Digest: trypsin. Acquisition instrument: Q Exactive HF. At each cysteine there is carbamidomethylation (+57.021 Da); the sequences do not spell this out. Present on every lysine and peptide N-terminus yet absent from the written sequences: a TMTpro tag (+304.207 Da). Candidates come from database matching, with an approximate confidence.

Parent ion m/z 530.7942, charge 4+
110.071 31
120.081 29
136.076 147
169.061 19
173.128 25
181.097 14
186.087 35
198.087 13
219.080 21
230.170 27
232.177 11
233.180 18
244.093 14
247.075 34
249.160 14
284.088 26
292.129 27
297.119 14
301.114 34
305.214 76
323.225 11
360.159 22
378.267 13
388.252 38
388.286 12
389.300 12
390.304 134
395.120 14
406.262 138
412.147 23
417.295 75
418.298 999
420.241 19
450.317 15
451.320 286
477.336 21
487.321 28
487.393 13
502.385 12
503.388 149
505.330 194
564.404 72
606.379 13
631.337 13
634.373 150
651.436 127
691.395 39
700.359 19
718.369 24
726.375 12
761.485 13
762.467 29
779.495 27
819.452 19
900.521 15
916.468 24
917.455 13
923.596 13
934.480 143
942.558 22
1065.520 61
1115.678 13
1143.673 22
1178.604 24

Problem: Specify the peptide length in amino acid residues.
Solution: The peptide has 13 residues.

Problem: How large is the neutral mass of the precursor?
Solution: Mass (neutral) 2119.148 Da, computed as (m/z − 1.00728) × 4.

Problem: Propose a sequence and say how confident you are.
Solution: TVEGQDMLYQSLK (confident)

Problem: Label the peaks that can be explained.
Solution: immonium Y 136.076, internal GQ 186.087, internal DM-CO 219.080, internal QD 244.093, internal DM 247.075, internal YQ 292.129, internal GQD 301.114, whole tag 305.214, internal DML 360.159, a1 378.267, b1 406.262, y1 451.320, a2 477.336, b2-H2O 487.321, b2 505.330, y2 564.404, a3 606.379, b3 634.373, y3 651.436, b4 691.395, y4-H2O 761.485, y4-NH3 762.467, y4 779.495, b5 819.452, b6-H2O 916.468, b6-NH3 917.455, b6 934.480, y5 942.558, b7 1065.520, b8 1178.604

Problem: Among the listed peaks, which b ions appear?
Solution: b1, b2, b3, b4, b5, b6, b7 and b8.

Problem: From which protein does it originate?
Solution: AP-1 complex subunit beta-1 (Ap1b1, P52303), residues 892 to 904.